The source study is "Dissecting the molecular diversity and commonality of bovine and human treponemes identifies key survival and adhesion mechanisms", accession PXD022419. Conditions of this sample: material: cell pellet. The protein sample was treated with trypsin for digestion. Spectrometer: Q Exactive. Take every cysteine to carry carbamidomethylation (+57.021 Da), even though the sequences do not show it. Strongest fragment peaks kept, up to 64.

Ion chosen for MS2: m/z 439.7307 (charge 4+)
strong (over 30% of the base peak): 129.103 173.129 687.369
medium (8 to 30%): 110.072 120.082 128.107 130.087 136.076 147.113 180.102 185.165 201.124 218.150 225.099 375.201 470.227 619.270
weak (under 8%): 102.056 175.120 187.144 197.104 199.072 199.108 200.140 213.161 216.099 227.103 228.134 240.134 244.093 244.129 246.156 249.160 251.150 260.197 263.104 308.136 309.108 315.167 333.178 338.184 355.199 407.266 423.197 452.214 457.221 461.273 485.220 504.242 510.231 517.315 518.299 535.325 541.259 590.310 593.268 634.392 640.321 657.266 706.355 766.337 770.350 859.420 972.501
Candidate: SLVLM[Oxidation]SHLGDPEKDAK
How sure: near certain, 99%
Other candidates: none close
Monoisotopic mass: 1754.8873 Da
Error: +3.6 ppm
Bond coverage: 9 of 15
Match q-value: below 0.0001
Protein match: Phosphoglycerate kinase (pgk, A0A0B7GTT2)
Residues: 53-68
Residues the ladder does not order: S1-L2, V3-H7, G9-D10
Peak annotations: Imm-E 102.06, Imm-H 110.07, y1-H2O 129.10, y1-NH3 130.09, y1 147.11, a2 173.13, int. LV-CO 185.17, int. SH-CO 197.10, int. PE-CO 199.11, y2-H2O 200.14, b2 201.12, int. LV 213.16, y2 218.15, int. SH 225.10, int. PE 227.10, int. KD 244.13, int. HL 251.15, y3-H2O 315.17, y3 333.18, int. SHL 338.18, int. PEK 355.20, int. HLGD 423.20, y4 461.27, int. DPEK 470.23, int. LM[Oxidation]SH 485.22, int. PEKDA 541.26, y5 590.31, y6 687.37, y8 859.42, y9 972.50